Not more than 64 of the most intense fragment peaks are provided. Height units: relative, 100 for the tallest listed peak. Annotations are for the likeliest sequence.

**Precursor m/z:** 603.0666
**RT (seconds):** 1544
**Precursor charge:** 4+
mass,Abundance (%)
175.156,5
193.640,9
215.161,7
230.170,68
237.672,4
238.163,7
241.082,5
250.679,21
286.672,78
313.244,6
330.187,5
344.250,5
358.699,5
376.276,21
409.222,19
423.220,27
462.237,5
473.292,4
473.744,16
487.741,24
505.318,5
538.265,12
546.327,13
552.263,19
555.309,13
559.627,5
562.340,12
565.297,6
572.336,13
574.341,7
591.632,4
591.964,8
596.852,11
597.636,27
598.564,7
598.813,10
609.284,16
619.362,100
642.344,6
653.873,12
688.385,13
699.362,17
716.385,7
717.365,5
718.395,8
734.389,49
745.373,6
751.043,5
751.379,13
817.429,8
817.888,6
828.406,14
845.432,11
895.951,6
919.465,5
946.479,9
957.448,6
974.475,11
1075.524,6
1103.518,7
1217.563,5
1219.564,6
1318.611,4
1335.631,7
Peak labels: 376.276 is y1, 505.318 is y2, 562.340 is y3, 619.362 is y4, 734.389 is y5, 546.327 is y6 2+, 596.852 is y7 2+, 653.873 is y8 2+, 718.395 is y9 2+, 565.297 is y11 3+, 919.465 is y13 2+, 193.640 is b1 2+, 572.336 is b3, 286.672 is b3 2+, 330.187 is b4 2+, 716.385 is b5, 358.699 is b5 2+, 845.432 is b6, 423.220 is b6 2+, 974.475 is b7, 487.741 is b7 2+, 1103.518 is b8, 552.263 is b8 2+, 1217.563 is b9, 609.284 is b9 2+, 1318.611 is b10, 895.951 is b12 2+, 597.636 is b12 3+, 717.365 is y5-NH3, 555.309 is b3-NH3, 642.344 is b4-NH3, 699.362 is b5-NH3, 828.406 is b6-NH3, 957.448 is b7-NH3, 946.479 is a7, 1075.524 is a8, 598.564 is prec-H2O 4+, 598.813 is prec-NH3 4+, 473.292 is int K[TMT6plex]N[Deamidated], 574.341 is int TK[TMT6plex]N[Deamidated], 688.385 is int NTK[TMT6plex]N[Deamidated], 230.170 is cleaved tag
ID: [TMT6plex]-RADSGEEENTK[TMT6plex]N[Deamidated]GGEK[TMT6plex] (high)
Modifications: a TMT 6/10/11-plex tag on the N-terminus, a TMT 6/10/11-plex tag on K11, deamidation on N12 and a TMT 6/10/11-plex tag on K16
Molecular formula: C90[13C]12H168N25[15N]3O38
Monoisotopic mass: 2408.2388 Da
Explained intensity: 80%
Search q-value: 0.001
Species: Homo sapiens
Measured neutral mass: 2408.237 Da
Order not fixed by the main ion series: A2-D3

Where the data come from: Sample species: Homo sapiens. The study asks how homozygous knockout of HBB in the human erythroid progenitor cell line HUDEP2 leads to up-regulation of HBG1/2 (fetal globin). Wild-type and HBB-knockout cells (three biological replicates each) were compared by ATAC-seq, RNA-seq, TMT-labelled proteomics and TiO2-enriched phosphoproteomics. Sample conditions: strain: HUDEP2; material: cells; mixed conditions: wild type and HBB knockout. Proteins were cut into peptides with trypsin. Acquired on LTQ Orbitrap with HCD.